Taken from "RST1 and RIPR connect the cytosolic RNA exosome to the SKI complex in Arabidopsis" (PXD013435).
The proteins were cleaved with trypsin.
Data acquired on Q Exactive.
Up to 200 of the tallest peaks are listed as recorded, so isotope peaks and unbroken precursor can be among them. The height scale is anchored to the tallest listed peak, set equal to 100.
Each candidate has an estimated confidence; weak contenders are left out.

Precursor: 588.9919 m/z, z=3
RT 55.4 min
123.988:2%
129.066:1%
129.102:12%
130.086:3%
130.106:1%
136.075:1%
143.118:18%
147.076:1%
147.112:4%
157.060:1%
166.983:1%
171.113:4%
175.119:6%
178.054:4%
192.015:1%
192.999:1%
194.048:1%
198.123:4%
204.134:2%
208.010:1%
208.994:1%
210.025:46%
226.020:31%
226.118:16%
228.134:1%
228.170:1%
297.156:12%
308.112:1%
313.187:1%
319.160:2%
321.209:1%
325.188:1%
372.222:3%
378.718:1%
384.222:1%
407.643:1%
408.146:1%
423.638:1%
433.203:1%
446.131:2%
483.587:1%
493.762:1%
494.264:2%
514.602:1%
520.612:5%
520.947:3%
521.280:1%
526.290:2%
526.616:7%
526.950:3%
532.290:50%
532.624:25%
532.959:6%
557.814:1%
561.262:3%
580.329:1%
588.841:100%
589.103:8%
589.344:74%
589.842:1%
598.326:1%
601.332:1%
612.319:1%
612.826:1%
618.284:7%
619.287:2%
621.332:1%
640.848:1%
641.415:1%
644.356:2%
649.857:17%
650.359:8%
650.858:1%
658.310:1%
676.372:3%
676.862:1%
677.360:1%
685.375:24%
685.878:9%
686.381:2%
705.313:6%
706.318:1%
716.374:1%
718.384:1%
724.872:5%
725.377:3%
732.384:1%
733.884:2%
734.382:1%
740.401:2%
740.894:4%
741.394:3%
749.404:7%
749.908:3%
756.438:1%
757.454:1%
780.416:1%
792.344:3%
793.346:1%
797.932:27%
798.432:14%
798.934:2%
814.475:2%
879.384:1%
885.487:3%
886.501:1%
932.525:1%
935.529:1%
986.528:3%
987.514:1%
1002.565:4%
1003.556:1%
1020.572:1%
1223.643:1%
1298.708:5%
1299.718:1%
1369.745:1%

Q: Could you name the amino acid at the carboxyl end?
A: Lysine, written K.

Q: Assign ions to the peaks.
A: 147.11 = y1 +K, 372.22 = y3 +PQ, 641.42 = y5 +RL, 321.21 = y5(2+), 756.44 = y6 +D, 378.72 = y6(2+), 885.49 = y7 +E, 986.53 = y8 +T, 493.76 = y8(2+), 557.81 = y9(2+) +K, 601.33 = y10(2+) +S, 1298.71 = y11 +P, 649.86 = y11(2+), 1369.75 = y12 +A, 685.38 = y12(2+), 749.40 = y13(2+) +Q, 797.93 = y14(2+) +P, 532.29 = y14(3+), 171.11 = b2 +GL, 129.10 = y1-H2O, 130.09 = y1-NH3, 640.85 = y11-H2O(2+), 676.37 = y12-H2O(2+), 676.86 = y12-NH3(2+), 740.40 = y13-H2O(2+), 740.89 = y13-NH3(2+), 143.12 = a2, 297.16 = int PQA, 313.19 = int PSK, 384.22 = int APSK, 658.31 = int PSKTED, 130.11 = y1-H2O isotope, 532.62 = y14(3+) isotope, 532.96 = y14(3+) 2nd isotope, 650.36 = y11(2+) isotope, 650.86 = y11(2+) 2nd isotope, 677.36 = y12-NH3(2+) isotope, 685.88 = y12(2+) isotope, 686.38 = y12(2+) 2nd isotope, 741.39 = y13-NH3(2+) isotope, 749.91 = y13(2+) isotope, 798.43 = y14(2+) isotope, 798.93 = y14(2+) 2nd isotope, 1299.72 = y11 isotope

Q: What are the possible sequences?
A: GLPQAPSKTEDRLPQK (confidence 0.99)